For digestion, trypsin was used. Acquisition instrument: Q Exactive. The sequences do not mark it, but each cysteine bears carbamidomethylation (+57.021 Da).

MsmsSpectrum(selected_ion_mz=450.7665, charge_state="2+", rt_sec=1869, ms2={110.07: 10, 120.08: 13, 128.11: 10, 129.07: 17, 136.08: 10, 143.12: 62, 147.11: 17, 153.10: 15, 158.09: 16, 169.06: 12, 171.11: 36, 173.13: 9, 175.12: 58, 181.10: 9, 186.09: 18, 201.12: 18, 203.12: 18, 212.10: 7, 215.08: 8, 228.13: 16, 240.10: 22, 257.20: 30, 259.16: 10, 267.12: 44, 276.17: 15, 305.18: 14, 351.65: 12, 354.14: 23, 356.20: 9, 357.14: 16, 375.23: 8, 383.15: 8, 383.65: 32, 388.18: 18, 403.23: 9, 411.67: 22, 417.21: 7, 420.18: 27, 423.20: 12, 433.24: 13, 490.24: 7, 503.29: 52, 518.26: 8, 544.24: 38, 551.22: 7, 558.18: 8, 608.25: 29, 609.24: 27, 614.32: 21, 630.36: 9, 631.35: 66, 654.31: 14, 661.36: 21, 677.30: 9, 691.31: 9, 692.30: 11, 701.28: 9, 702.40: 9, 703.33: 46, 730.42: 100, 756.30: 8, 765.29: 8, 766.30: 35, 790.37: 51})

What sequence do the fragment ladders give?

Since the precursor at m/z 450.7665 has charge 2+, its neutral mass is 899.518 Da.

From a start of water plus a proton (19.018), the y ions read from the C-terminal end:
y1 175.12: +156.10 = R
y2 276.17: +101.05 = T
y3 375.23: +99.06 = V
y4 503.29: +128.06 = Q
y5 631.35: +128.06 = Q
y6 730.42: +99.07 = V
Last y ion to MH+: 170.11 = maybe A + V, or G + L/I; order not shown

The steps fix [gap 170.11]VQQVTR, where a mass stands for residues that they leave open.

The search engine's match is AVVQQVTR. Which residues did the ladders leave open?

Gap 170.11 -> AV (170.106)
Total: 899.519 Da calculated, 899.518 Da from the precursor.

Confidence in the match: near certain
Peak assignments:
143.12,a2
153.10,b2-18
158.09,y1-17
171.11,b2
175.12,y1
276.17,y2
356.20,internal-VQQ
375.23,y3
503.29,y4
614.32,y5-17
631.35,y5
730.42,y6